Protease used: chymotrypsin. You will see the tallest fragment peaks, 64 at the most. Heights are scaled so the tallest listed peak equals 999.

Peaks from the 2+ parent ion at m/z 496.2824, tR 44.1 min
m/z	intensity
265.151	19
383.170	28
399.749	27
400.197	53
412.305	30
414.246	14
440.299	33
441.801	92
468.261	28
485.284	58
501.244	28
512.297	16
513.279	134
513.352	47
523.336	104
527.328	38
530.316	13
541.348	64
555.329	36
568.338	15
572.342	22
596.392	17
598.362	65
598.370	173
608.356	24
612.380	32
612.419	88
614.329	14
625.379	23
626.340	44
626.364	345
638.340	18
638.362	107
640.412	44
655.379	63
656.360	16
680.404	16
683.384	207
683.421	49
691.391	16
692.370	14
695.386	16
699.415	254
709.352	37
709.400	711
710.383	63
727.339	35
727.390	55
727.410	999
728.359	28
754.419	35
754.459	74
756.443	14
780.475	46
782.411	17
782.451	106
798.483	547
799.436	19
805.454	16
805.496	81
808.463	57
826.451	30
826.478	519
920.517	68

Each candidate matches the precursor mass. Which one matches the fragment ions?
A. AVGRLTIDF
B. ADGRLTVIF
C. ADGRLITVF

Choice C, ADGRLITVF. Ion matches (b and y): 3 for A, 6 for B and 8 for C.

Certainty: near certain, 99%
What each peak is:
m/z 265.151: y2
m/z 383.170: b4-NH3
m/z 400.197: b4
m/z 440.299: internal GRLI
m/z 485.284: a5
m/z 513.279: b5
m/z 598.370: a6
m/z 608.356: b6-H2O
m/z 626.364: b6
m/z 699.415: a7
m/z 709.400: b7-H2O
m/z 710.383: b7-NH3
m/z 727.410: b7
m/z 798.483: a8
m/z 805.496: y7
m/z 808.463: b8-H2O
m/z 826.478: b8
m/z 920.517: y8